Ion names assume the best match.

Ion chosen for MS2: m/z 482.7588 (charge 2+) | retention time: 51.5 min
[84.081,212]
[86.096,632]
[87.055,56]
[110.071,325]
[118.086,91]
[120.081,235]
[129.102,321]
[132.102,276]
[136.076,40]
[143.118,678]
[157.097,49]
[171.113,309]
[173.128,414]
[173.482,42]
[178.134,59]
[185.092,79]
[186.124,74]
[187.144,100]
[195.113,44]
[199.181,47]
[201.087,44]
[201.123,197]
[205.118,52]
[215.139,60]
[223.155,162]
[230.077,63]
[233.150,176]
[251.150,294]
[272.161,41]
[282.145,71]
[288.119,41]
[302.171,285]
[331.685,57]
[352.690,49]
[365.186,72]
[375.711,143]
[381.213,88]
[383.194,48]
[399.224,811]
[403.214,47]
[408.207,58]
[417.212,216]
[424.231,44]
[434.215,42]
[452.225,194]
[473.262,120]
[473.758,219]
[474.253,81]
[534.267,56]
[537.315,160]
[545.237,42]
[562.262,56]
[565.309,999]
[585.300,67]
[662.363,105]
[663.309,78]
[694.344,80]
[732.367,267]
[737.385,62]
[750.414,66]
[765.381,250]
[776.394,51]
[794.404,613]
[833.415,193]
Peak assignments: y1 at 132.102, y2 at 233.150, y6 at 737.385, y7 at 794.404, b2 at 171.113, b6 at 585.300, b7 at 732.367, b8 at 833.415, b8^2+ at 417.212, y2-H2O at 215.139, y7-H2O at 776.394, b8-H2O^2+ at 408.207, a2 at 143.118, prec-H2O^2+ at 473.758, Imm-K-NH3 at 84.081, Imm-L/I at 86.096, Imm-N at 87.055, Imm-F at 120.081
Hits: {"AVGKDNFTL": 0.99}
Calculated mass: 963.5025 Da | Error: +0.5 ppm | Matched intensity: 40% | Stretches of unproven order: A1-V2, K4-N6
Probable co-eluting peptide: SLAESIKSM/2 at m/z 483.25, with b2 at 201.123, b3 at 272.161, y3 at 365.186, y6 at 694.344, y7 at 765.381

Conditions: Sample origin: Homo sapiens. Conditions of this sample: run type: fraction series; strain: SK-N-MC expressing HLA-A*02:01; material: cells; health: Ewing sarcoma; treatment: interferon gamma; dose: 100 IU/mL; time: 24 h; extract: HLA class I peptides (bb7.2 immunoprecipitation); fraction: 9. These are peptides measured without any protease digest. Fragmentation was carried out by HCD, with Orbitrap Fusion as the instrument.